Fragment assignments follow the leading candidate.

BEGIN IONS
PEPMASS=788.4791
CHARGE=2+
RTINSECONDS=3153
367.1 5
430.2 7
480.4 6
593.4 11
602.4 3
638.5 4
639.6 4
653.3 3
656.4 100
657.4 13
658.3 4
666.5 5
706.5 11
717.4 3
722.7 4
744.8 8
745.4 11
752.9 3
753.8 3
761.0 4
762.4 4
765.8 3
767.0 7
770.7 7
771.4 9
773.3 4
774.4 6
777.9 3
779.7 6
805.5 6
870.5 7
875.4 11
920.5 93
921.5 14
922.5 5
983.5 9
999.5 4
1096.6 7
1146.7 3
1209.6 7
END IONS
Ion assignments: [(430.2, "y4"), (656.4, "y6"), (771.4, "y7"), (870.5, "y8"), (983.5, "y9"), (1096.6, "y10"), (1209.6, "y11"), (367.1, "b1"), (480.4, "b2"), (593.4, "b3"), (706.5, "b4"), (805.5, "b5"), (920.5, "b6"), (1146.7, "b8"), (657.4, "y6 13C"), (921.5, "b6 13C")]
Sequences that fit: {"(+229.16)-HLLLVDPEGVVR": "99%"}
Elemental formula: C69[13C]4H123N18[15N]O19

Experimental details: The sample material stems from Mus musculus. Proteolytic enzyme: trypsin. MS2 spectra: CID, acquired on LTQ Orbitrap Velos. Fragment m/z values are accurate only to about 0.5.